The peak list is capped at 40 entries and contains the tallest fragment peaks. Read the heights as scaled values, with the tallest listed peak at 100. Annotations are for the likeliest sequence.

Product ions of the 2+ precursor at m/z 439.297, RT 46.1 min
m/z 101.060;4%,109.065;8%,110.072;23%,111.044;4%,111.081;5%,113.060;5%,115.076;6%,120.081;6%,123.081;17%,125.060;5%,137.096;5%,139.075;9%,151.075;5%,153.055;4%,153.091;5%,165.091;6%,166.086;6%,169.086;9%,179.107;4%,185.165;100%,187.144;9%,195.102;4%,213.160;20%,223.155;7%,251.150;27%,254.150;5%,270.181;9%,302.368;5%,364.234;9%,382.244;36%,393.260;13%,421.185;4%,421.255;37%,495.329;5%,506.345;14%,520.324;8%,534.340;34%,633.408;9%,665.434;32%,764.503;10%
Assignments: 382.244 y3+ +HLL, 495.329 y4+ +I, 665.434 y6+ +GL, 764.503 y7+ +V, 213.160 b2+ +IV, 270.181 b3+ +G, 633.408 b6+ +LIH, 364.234 y3-H2O+, 185.165 a2+, 223.155 IH-CO internal, 251.150 IH internal, 421.255 GLIH internal, 110.072 imm. H
Ranking:
1. IVGLIHLL [high, 99%]
Mods: none
Bond coverage: 6 of 7
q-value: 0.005
Termini: one end was not made by the enzyme

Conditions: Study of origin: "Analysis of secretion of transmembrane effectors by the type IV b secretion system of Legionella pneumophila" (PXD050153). Species sampled: Legionella pneumophila. Protein digestion was performed with trypsin. Peptides were fragmented with HCD and the spectra were recorded on Q Exactive.